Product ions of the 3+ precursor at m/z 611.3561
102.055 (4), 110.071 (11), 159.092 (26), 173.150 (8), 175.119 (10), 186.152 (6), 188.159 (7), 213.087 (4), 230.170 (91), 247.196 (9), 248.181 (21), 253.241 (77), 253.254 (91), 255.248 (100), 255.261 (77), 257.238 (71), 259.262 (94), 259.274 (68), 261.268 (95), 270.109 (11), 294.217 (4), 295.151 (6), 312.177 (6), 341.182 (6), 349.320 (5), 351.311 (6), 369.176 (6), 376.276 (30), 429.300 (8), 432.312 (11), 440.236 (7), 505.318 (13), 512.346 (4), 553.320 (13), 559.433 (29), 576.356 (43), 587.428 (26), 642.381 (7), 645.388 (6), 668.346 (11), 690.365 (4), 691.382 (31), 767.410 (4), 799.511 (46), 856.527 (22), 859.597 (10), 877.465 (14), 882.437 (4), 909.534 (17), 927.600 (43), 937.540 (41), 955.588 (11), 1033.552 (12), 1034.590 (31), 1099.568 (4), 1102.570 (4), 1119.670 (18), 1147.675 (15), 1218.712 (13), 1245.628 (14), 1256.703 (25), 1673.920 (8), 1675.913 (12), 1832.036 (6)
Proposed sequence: (+229.16)-K(+229.16)PDGVWDAEK(+229.16), 0.99
PTMs: a TMT 6/10/11-plex tag on the N-terminus, a TMT 6/10/11-plex tag on K1 and a TMT 6/10/11-plex tag on K10
Error: +0.9 ppm
Matched intensity: 29%
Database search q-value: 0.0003
Taxon: Mytilus galloprovincialis
Precursor neutral mass: 1831.046 Da
Residues whose order the peaks leave open: P2-D3
Peak identities:
102.06  imm E
159.09  imm W
230.17  tag ion
270.11  int PDG
294.22  b1++
369.18  int PDGV
376.28  y1+
505.32  y2+
559.43  a1+
576.36  y3+
587.43  b1+
691.38  y4+
799.51  b3+
856.53  b4+
877.47  y5+
1033.55  y7+
1245.63  y9+
1256.70  b7+

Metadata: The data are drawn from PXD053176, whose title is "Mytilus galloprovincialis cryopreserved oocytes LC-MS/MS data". This one is from Mytilus galloprovincialis. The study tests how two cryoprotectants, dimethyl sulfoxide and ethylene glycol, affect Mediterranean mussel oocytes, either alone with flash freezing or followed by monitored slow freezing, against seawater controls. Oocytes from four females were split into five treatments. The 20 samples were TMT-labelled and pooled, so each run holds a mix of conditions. Proteins were digested with trypsin. Measurements were performed with LTQ Orbitrap Elite as the instrument.